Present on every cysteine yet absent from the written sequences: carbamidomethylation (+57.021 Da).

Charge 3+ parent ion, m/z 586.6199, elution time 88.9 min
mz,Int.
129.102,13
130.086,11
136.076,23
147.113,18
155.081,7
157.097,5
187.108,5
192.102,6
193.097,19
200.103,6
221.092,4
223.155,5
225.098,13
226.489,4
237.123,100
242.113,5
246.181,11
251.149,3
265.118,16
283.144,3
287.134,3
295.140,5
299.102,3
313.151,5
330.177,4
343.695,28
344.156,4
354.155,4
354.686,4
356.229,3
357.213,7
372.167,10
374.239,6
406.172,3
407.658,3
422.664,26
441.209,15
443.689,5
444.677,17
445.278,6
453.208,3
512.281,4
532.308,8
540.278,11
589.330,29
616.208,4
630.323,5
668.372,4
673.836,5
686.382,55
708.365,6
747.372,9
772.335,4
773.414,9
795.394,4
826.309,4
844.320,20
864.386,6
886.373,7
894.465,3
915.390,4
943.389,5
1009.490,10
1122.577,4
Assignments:
147.113	y1
246.181	y2
374.239	y3
445.278	y4
532.308	y5
589.330	y6
686.382	y7
343.695	y7(2+)
773.414	y8
1009.490	y10
1122.577	y11
630.323	y12(2+)
673.836	y13(2+)
747.372	y14(2+)
265.118	b2
886.373	b7
443.689	b7(2+)
129.102	y1-18
130.086	y1-17
356.229	y3-18
357.213	y3-17
668.372	y7-18
237.123	a2
155.081	internal-PG
187.108	internal-VS
200.103	internal-AQ
223.155	internal-HI-28
225.098	internal-SH
242.113	internal-SPG
251.149	internal-HI
287.134	internal-SAQ
313.151	internal-PGSA
344.156	internal-GSAQ
354.155	internal-FSH-18
372.167	internal-FSH
441.209	internal-PGSAQ
540.278	internal-PGSAQV
136.076	immonium Y
Top hit: TYFSHIDVSPGSAQVK with a sodium ion in place of a proton (+21.982 Da); the site is not settled
Match probability: 0.90
Other contenders: none close
Precursor neutral mass: 1756.838 Da

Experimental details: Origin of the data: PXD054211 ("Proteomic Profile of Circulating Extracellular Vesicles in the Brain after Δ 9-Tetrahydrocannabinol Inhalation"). Sample organism: Rattus norvegicus. Recorded for this sample: strain: Wistar; material: cerebrospinal fluid extracellular vesicles; extract: size-exclusion EV isolation, RIPA lysis, tryptic digest. Enzyme used for proteolysis: trypsin. Source instrument: Q Exactive HF-X.